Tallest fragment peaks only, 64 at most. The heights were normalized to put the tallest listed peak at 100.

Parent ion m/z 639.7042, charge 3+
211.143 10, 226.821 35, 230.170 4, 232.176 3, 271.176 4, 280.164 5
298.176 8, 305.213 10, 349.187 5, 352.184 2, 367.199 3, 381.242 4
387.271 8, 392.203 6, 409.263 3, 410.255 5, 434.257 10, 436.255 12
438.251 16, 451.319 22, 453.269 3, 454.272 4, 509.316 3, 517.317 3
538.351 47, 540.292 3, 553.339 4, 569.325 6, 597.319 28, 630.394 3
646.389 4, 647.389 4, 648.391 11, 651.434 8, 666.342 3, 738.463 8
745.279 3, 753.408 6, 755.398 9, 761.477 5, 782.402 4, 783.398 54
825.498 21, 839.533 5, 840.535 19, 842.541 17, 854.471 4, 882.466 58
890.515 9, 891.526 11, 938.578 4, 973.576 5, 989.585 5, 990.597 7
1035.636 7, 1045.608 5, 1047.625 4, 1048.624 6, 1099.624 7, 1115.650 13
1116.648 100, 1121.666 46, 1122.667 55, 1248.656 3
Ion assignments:
m/z 451.319: y1 +K[TMTpro]
m/z 538.351: y2 +S
m/z 651.434: y3 +L
m/z 738.463: y4 +S
m/z 825.498: y5 +S
m/z 938.578: y6 +I
m/z 1035.636: y7 +P
m/z 434.257: b1 +[TMTpro]-E
m/z 597.319: b2 +Y
m/z 783.398: b3 +W
m/z 882.466: b4 +V
m/z 509.316: y7-H2O^2+
m/z 1248.656: b8-H2O
m/z 569.325: a2
m/z 755.398: a3
m/z 854.471: a4
m/z 280.164: int PIS-H2O
m/z 298.176: int PIS
m/z 305.213: whole tag
What it could be:
1. [TMTpro]-EYWVPISSLSK[TMTpro] | 99%
Elemental formula: C78[13C]14H143N15[15N]4O24; Monoisotopic mass: 1916.0904 Da; Matched intensity: 39%; Cleavages seen: 10 of 10; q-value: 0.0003; Source protein: Serine aminopeptidase S33 domain-containing protein (Bd0878, Q6MPH6); Protein positions: 519-529; Organism: Bdellovibrio bacteriovorus; Neutral mass: 1916.091 Da

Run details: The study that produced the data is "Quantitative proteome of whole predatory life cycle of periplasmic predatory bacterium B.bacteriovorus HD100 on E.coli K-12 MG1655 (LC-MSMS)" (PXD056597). The sample under study is from Bdellovibrio bacteriovorus HD100. Conditions of this sample: strain: HD100 and K-12 MG1655; material: cell pellet; genotype: wild type; medium: Ca/HEPES buffer. Protease for the digest: trypsin. Data were collected on Orbitrap Fusion Lumos.